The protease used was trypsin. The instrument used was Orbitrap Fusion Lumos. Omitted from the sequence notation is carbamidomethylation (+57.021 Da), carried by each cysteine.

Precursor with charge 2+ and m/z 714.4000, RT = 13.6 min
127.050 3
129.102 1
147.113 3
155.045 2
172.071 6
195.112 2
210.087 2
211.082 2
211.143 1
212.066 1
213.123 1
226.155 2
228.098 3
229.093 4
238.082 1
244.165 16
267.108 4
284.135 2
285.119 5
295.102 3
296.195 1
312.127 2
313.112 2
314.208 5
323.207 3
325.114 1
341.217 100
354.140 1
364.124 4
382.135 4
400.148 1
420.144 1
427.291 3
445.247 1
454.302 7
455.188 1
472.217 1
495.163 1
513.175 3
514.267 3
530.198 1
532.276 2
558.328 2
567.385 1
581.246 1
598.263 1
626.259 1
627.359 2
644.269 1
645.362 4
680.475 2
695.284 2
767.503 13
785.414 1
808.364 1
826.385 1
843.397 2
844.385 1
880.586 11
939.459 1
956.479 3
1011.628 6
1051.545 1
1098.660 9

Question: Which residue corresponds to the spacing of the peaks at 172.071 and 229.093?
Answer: The two peaks differ by 57.022; this matches glycine (G), residue mass 57.021.

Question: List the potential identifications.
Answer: GNGTSMISLIIPPK (confident)

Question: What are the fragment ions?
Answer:
- 147.113: y1
- 244.165: y2
- 341.217: y3
- 454.302: y4
- 567.385: y5
- 680.475: y6
- 767.503: y7
- 880.586: y8
- 1011.628: y9
- 1098.660: y10
- 172.071: b2
- 229.093: b3
- 129.102: y1-H2O
- 226.155: y2-H2O
- 323.207: y3-H2O
- 155.045: b2-NH3
- 211.082: b3-H2O
- 212.066: b3-NH3
- 312.127: b4-H2O
- 313.112: b4-NH3
- 400.148: b5-NH3
- 530.198: b6-H2O
- 644.269: b7-NH3
- 843.397: b9-H2O
- 844.385: b9-NH3
- 956.479: b10-H2O
- 195.112: int(PP)
- 211.143: int(IP)
- 296.195: int(ISL-H2O)
- 314.208: int(ISL)
- 427.291: int(ISLI)
- 445.247: int(MISL)

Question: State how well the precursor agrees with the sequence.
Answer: The computed m/z is 714.4000; the error is therefore 0.0 ppm.

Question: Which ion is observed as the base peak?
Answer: m/z 341.217 represents y3, namely the last 3 residues (PPK), charge 1+.

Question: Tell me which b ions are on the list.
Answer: b2 and b3.

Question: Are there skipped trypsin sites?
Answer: None present.